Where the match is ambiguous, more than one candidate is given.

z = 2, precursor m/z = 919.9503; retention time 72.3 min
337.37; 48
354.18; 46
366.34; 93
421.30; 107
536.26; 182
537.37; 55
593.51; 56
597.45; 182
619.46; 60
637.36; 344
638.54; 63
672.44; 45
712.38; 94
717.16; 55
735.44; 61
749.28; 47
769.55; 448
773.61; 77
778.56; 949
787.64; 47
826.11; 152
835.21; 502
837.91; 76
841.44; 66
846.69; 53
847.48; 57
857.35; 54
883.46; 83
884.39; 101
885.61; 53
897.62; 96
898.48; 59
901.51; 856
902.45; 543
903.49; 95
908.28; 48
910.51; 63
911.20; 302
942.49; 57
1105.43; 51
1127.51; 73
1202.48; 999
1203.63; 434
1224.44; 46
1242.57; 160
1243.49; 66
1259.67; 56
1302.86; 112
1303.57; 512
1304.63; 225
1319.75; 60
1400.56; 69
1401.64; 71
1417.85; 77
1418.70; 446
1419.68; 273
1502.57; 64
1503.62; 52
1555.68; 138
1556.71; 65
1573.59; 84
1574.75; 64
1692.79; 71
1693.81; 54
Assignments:
- 337.37: y_3
- 597.45: y_5
- 712.38: y_6
- 841.44: y_7
- 942.49: y_8
- 1105.43: y_9
- 1202.48: y_10
- 1303.57: y_11
- 1418.70: y_12
- 1555.68: y_13
- 778.56: y_13^2
- 835.21: y_14^2
- 884.39: y_15^2
- 421.30: b_4
- 536.26: b_5
- 637.36: b_6
- 897.62: b_8
- 1127.51: b_10
- 1242.57: b_11
- 1502.57: b_13
- 1573.59: b_14
- 1400.56: y_12-18
- 1401.64: y_12-17
- 769.55: y_13-18^2
- 826.11: y_14-18^2
- 619.46: b_6-18
- 911.20: precursor-18^2
- 537.37: b_5 13C
- 638.54: b_6 13C
- 898.48: b_8 13C
- 1203.63: y_10 13C
- 1243.49: b_11 13C
- 1304.63: y_11 13C
- 1419.68: y_12 13C
- 1503.62: b_13 13C
- 1574.75: b_14 13C
First choice: AVIHDTPYTEDMEALK[+6.0201], probability 99%
PTMs: a heavy SILAC label on K16
Molecular formula: C74[13C]6H125N19O28S
Calculated mass: 1837.8863 Da
Backbone bonds with an ion: 13 of 15
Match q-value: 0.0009
From protein: Protein SSD1 (SSD1, P24276)
Organism: Saccharomyces cerevisiae
Observed mass: 1837.886 Da
Residues whose order the peaks leave open: M12-E13, L15-K16

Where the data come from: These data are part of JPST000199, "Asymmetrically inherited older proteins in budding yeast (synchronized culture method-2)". Taxonomy: Saccharomyces cerevisiae. The sample: run type: fraction series; material: daughter cells; time: one synchronized cell cycle from virgin G1 cells; fraction: 4. Enzyme used for proteolysis: trypsin. MS used: LTQ Orbitrap. MS2 resolution: low (0.5 m/z tolerance).